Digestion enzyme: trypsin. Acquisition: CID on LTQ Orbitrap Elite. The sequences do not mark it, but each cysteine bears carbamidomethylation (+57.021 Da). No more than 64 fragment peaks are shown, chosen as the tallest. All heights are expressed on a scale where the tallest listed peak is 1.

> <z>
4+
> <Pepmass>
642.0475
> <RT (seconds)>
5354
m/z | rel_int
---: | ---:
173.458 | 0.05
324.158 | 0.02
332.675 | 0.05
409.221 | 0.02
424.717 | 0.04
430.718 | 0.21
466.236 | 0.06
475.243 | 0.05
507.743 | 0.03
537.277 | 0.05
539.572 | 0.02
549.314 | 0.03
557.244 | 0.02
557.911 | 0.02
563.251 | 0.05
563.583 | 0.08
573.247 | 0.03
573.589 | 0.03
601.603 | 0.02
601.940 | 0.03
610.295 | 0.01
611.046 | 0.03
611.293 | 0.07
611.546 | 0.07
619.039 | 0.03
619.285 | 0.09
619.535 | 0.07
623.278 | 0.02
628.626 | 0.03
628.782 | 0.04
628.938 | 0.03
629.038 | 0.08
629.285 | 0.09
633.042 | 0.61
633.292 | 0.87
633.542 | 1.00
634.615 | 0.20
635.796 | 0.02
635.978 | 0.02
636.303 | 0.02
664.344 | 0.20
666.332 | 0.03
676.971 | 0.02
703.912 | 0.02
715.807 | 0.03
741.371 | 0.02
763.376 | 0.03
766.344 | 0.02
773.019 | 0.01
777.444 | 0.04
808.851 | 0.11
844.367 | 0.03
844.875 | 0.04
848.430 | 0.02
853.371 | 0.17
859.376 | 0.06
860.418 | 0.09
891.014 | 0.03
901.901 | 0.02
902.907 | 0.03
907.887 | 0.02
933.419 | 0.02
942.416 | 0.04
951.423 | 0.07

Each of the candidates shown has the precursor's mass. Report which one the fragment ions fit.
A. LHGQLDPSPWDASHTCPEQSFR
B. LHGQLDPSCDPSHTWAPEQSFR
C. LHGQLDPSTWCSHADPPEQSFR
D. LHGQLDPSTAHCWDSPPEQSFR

Selected: C, LHGQLDPSTWCSHADPPEQSFR.

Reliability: 0.99
Annotation:
430.718 y7++
634.615 y16+++
664.344 b6
853.371 b15++
808.851 y13++
860.418 y7
951.423 y16++
859.376 y14++
466.236 b9-H2O++
332.675 b6++
537.277 y4
475.243 b9++
424.717 b8++
942.416 y16-H2O++
844.875 b15-H2O++ isotope
715.807 y12++
573.247 y14+++
763.376 y6
601.940 b16+++ isotope
666.332 y5
844.367 b15-H2O++
549.314 b5
636.303 y11++ isotope
601.603 b16+++
539.572 y13+++
635.796 y11++
676.971 b18+++
901.901 b16++
848.430 b8
409.221 y3
324.158 b6-NH3++